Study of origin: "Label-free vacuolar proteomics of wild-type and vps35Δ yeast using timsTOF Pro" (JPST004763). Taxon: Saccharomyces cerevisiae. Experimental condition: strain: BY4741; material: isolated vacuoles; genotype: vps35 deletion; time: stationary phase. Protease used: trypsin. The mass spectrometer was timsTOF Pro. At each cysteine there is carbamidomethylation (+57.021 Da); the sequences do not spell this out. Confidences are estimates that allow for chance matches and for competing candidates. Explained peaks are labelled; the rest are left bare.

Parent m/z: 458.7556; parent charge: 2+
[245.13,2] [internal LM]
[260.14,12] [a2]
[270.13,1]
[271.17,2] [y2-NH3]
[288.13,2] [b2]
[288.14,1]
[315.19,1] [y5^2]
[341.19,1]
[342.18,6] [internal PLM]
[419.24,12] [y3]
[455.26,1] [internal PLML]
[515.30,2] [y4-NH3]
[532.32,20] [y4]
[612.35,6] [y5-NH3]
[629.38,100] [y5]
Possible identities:
- TWPLMLR - 0.95
Chemical formula: C43H69N11O9S
Calculated mass: 915.5000 Da
Mass error: -3.7 ppm
Explained intensity: 98%
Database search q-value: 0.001
Protein: Dolichyl-phosphate-mannose--protein mannosyltransferase 5 (PMT5, P52867)
Position in protein: 559-565
Taxon: Saccharomyces cerevisiae
Stretches of unproven order: T1-W2, M5-R7